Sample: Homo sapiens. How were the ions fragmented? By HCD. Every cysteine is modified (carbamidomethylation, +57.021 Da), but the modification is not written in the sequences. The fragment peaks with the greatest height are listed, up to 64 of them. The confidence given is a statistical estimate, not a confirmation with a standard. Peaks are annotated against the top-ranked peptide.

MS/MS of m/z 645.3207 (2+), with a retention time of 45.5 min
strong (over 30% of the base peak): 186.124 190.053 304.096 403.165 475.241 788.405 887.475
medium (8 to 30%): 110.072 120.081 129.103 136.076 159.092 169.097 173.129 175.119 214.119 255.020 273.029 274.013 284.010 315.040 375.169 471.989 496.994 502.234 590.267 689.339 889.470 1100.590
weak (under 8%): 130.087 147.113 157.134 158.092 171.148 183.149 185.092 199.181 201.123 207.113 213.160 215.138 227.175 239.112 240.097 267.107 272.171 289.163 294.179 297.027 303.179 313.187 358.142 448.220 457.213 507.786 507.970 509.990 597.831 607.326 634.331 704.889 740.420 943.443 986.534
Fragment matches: y1 +R = 175.119; y2 +N = 289.163; y3 +W = 475.241; y4 +D = 590.267; y5 +V = 689.339; y6 +V = 788.405; y7 +V = 887.475; y8 +V = 986.534; y9 +N = 1100.590; b1 +[Acetyl]-M[Oxidation] = 190.053; b2 +N = 304.096; b3 +V = 403.165; b4 +V = 502.234; y1-NH3 = 158.092; b2-CH4SO = 240.097; a3 = 375.169; internal NV-CO = 186.124; internal NV = 214.119; internal NVV = 313.187; immonium W = 159.092
Peptide matches:
- [Acetyl]-M[Oxidation]NVVVVDWNR (near certain, 99%)
Elemental formula: C56H88N16O17S | Bond coverage: 9 of 9 | Organism: Homo sapiens